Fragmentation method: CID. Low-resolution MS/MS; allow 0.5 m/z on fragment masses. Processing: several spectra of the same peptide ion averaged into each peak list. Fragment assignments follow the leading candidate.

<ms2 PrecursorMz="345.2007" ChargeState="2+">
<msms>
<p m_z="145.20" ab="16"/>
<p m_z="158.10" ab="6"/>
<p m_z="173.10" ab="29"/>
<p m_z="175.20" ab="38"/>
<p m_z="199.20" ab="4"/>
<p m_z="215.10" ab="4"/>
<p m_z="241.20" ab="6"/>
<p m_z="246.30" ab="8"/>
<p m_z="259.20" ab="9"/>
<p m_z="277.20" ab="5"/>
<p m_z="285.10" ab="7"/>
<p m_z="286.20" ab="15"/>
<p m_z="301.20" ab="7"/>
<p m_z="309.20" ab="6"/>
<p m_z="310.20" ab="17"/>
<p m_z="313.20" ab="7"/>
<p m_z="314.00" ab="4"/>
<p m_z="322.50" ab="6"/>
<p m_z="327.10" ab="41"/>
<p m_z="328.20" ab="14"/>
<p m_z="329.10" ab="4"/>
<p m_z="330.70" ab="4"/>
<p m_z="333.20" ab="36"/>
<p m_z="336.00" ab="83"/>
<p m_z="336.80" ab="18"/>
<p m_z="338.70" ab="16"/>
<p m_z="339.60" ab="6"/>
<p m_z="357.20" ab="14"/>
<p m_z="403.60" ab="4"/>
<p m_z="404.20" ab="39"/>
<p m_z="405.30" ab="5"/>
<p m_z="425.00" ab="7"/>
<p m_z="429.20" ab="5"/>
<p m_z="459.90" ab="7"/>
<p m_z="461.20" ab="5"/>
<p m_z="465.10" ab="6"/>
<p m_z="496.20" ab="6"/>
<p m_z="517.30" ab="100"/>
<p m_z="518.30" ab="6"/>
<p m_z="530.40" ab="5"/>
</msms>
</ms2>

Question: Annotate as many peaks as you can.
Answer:
- y1 +R, 175.20
- y3 +GT, 333.20
- y4 +A, 404.20
- y5 +L, 517.30
- b2 +TA, 173.10
- b3 +L, 286.20
- b4 +A, 357.20
- y1-NH3, 158.10
- a2, 145.20
- y5 2+ or y2-NH3, 259.20
- precursor-H2O 2+, 336.00
- y4 13C, 405.30
- y5 13C, 518.30

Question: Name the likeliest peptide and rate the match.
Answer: TALAGTR
Confidence: very likely